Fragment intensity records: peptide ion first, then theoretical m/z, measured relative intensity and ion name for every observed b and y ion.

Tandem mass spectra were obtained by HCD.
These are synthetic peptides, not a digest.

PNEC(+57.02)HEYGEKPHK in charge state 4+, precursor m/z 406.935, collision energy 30
147.113,"31" [y1]  191.116,"22" [y3++]  212.103,"28" [b2]  255.163,"9" [y4++]  284.172,"33" [y2]
319.621,"28" [b5++]  341.146,"16" [b3]  348.195,"12" [y6++]  375.521,"4" [y9+++]  381.224,"100" [y3]
384.142,"43" [b6++]  428.865,"9" [y10+++]  429.727,"26" [y7++]  465.674,"16" [b7++]  471.879,"8" [y11+++]
493.542,"15" [b12+++]  494.185,"16" [b8++]  494.248,"8" [y8++]  501.176,"7" [b4]  509.319,"13" [y4]
509.893,"21" [y12+++]  558.706,"14" [b9++]  562.778,"19" [y9++]  638.235,"15" [b5]  638.362,"4" [y5]
642.793,"22" [y10++]  695.383,"18" [y6]  707.314,"7" [y11++]  767.278,"12" [b6]  858.447,"11" [y7]
987.362,"3" [b8]  1116.405,"4" [b9]

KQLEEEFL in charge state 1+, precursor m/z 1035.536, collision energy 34
132.102,"10" [y1]  257.161,"74" [b2]  279.170,"38" [y2]  370.245,"100" [b3]  408.213,"4" [y3]
499.287,"65" [b4]  537.255,"3" [y4]  628.330,"74" [b5]  666.298,"2" [y5]  757.373,"91" [b6]
779.382,"6" [y6]  904.441,"61" [b7]  907.441,"4" [y7]

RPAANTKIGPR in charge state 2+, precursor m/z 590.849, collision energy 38
175.119,"23" [y1]  272.172,"5" [y2]  329.193,"9" [y3]  426.756,"4" [b8++]  428.754,"5" [y8++]
442.277,"9" [y4]  464.272,"4" [y9++]  503.793,"4" [b10++]  510.278,"4" [b5]  512.799,"28" [y10++]
570.372,"7" [y5]  611.326,"10" [b6]  671.420,"8" [y6]  739.421,"21" [b7]  785.463,"8" [y7]
852.505,"14" [b8]  856.500,"15" [y8]  909.526,"11" [b9]  927.537,"24" [y9]  1006.579,"11" [b10]
1024.590,"100" [y10]

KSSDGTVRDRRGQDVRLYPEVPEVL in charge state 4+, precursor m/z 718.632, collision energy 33
132.102,"72" [y1]  231.170,"42" [y2]  360.213,"2" [y3]  418.193,"10" [b4]  457.266,"18" [y4]
473.733,"3" [b9++]  520.261,"2" [b14+++]  605.317,"16" [b16+++]  658.345,"2" [b12++]  697.367,"3" [b18+++]
722.374,"4" [b13++]  729.717,"2" [b19+++]  733.066,"2" [y18+++]  772.732,"59" [b20+++]  779.888,"13" [b14++]
805.754,"53" [b21+++]  829.422,"2" [b15++]  831.432,"3" [b8]  838.105,"3" [b22+++]  881.120,"100" [b23+++]
914.142,"10" [b24+++]  915.142,"8" [y24+++]  946.459,"16" [b9]